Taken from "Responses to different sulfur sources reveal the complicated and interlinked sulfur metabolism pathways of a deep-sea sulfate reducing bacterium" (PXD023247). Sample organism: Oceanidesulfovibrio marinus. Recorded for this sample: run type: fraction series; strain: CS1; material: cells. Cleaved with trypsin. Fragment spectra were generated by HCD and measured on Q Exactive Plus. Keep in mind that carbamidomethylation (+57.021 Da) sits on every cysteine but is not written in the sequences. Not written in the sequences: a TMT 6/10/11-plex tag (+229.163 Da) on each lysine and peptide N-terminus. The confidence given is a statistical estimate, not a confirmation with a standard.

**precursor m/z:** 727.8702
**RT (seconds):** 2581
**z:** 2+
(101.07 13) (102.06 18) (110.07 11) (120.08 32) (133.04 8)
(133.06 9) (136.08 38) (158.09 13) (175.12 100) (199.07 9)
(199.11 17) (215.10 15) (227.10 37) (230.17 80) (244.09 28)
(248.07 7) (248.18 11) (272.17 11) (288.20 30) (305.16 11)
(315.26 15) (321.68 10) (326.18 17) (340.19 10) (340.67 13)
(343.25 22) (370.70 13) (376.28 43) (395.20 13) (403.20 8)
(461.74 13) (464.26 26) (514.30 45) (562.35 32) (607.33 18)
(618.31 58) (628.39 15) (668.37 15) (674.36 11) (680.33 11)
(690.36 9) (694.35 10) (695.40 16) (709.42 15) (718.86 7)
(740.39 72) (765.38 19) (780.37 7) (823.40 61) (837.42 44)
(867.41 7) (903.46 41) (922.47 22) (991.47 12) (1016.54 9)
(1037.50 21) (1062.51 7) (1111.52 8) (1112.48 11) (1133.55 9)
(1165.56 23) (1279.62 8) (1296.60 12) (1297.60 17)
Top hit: LCDFPEAAFR, 99%
PTMs: only the fixed ones; Intensity explained: 36%; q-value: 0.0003; Residues the ladder does not order: C2-D3, P5-E6
Peaks accounted for: y1 (175.12); whole tag (230.17); b3 (618.31); y7 (837.42); immonium F (120.08); y4 (464.26); b1 (343.25); b4 (765.38); immonium E (102.06); a1 (315.26); y1-NH3 (158.09); b6 (991.47); y2-NH3 (305.16); y9 (1112.48); b8 (1133.55); y6 (690.36); immonium C(cam) (133.04); parent-H2O(2+) (718.86); b7 (1062.51)
Apparently also in the isolation window: TFESEVDQIYPEPEIR, 3+, precursor 727.70. Ions: y2 (288.20); y4 (514.30); b3 (607.33); y6 (740.39); b5 (823.40); y7 (903.46); b6 (922.47); y8 (1016.54); b7 (1037.50); b8 (1165.56)